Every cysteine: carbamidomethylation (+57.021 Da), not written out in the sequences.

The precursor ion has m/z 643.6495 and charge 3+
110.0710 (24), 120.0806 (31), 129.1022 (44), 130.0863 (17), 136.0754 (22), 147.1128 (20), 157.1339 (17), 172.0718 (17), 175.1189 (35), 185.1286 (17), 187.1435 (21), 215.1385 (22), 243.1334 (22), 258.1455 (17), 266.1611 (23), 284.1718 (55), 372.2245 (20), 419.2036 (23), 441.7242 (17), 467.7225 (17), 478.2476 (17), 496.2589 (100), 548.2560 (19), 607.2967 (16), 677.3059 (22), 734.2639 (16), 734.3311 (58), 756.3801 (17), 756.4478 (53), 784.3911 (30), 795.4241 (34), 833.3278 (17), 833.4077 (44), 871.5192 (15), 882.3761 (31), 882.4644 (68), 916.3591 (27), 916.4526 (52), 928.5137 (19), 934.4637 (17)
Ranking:
  (ac)-VPGHEDGVTISGLEPDHK [very likely, 90%]
Modifications: acetylation on the N-terminus
Chemical formula: C83H129N23O30
Calculated mass: 1927.9276 Da
Share of listed intensity explained: 40%
Cleavages seen: 8 of 17
Protein: Tenascin-X (TNXB, P22105)
Order not fixed by the main ion series: V1-D6, V8-T9, G12-E14, P15-D16
Peaks accounted for: [(110.0710, "imm H"), (129.1022, "y1-H2O"), (130.0863, "y1-NH3"), (147.1128, "y1"), (258.1455, "GVT internal"), (284.1718, "y2"), (441.7242, "y8 2+"), (467.7225, "b9 2+"), (478.2476, "y4-H2O"), (496.2589, "y4"), (607.2967, "y5-H2O"), (677.3059, "b6"), (734.3311, "b7"), (795.4241, "y7")]

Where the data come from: The sample derives from Homo sapiens. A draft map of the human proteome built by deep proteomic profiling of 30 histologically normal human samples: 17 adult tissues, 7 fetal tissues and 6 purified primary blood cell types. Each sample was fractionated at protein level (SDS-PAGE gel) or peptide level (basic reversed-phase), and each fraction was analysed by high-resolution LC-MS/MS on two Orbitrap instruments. Recorded for this sample: clinical group: histologically normal; time: adult; material: adrenal gland; extract: SDS-PAGE gel protein fractionation; method: gel fractionation, LTQ Orbitrap Elite; fraction: 03. The enzyme used for digestion was trypsin. Frag. method: HCD.